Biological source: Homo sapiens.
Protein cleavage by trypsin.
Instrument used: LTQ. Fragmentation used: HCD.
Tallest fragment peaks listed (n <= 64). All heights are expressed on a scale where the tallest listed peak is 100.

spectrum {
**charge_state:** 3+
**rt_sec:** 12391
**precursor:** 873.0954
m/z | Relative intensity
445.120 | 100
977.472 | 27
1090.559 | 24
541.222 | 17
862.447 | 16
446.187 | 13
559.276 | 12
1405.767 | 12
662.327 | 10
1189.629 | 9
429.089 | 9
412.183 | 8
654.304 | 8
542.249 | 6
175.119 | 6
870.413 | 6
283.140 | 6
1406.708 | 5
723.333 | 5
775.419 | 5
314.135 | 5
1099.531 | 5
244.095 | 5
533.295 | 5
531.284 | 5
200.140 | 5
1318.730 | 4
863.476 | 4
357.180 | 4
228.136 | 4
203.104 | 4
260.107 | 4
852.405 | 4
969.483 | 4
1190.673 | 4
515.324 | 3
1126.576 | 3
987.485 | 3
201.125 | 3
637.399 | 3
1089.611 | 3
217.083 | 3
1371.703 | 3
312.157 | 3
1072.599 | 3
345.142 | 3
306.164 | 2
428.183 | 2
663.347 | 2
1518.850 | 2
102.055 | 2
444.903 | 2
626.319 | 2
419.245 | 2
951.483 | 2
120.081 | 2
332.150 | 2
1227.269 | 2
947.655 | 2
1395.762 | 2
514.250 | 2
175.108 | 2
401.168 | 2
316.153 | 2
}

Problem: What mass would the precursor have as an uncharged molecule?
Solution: 2616.264 Da, from (m/z − 1.00728) × 3.

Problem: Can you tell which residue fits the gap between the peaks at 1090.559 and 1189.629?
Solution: The interval measures 99.070 and matches valine (V), residue mass 99.068.

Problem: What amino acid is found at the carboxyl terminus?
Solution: Arginine, symbol R.

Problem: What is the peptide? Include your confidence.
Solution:
1) TTENIPGGAEEISEVLDSLENLMR 99%

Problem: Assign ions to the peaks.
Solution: 102.055 -> imm(E), 175.108 -> a2, 175.119 -> y1, 203.104 -> b2, 283.140 -> internal PGGA, 306.164 -> y2, 314.135 -> b3-H2O, 316.153 -> internal SEV, 332.150 -> b3, 345.142 -> internal TEN, 357.180 -> internal ENI, 412.183 -> internal PGGAE, 419.245 -> y3, 428.183 -> b4-H2O, 446.187 -> b4, 533.295 -> y4, 542.249 -> b5-NH3, 559.276 -> b5, 662.327 -> y5, 775.419 -> y6, 862.447 -> y7, 977.472 -> y8, 1090.559 -> y9, 1189.629 -> y10

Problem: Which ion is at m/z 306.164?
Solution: The ion observed at m/z 306.164 is y2. It represents the last 2 residues (MR), charge 1+.